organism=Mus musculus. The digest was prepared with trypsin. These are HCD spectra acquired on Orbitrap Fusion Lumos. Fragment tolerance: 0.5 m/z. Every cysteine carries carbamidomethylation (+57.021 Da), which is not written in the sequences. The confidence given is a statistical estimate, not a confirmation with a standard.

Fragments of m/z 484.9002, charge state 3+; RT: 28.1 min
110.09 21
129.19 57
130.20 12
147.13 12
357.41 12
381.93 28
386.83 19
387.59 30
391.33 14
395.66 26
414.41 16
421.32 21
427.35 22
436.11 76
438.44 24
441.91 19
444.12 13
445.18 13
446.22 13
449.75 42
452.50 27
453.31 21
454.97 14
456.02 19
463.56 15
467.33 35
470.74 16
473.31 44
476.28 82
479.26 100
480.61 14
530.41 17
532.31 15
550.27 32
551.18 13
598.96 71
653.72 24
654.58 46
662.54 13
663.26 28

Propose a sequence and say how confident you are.
KQHVCHIEGCGK
ID confidence: 99%

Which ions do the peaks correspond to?
110.09 -> imm H, 129.19 -> y1-18 or b2^2, 147.13 -> y1, 386.83 -> b6-18^2, 395.66 -> b6^2, 421.32 -> y4, 452.50 -> b7^2, 476.28 -> b4-17, 479.26 -> precursor-18^3, 530.41 -> y9^2, 532.31 -> y5-18, 550.27 -> y5, 551.18 -> y5 iso1, 598.96 -> y10^2, 663.26 -> y6 or y11^2

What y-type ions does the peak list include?
y1, y4, y5, y9 and y10.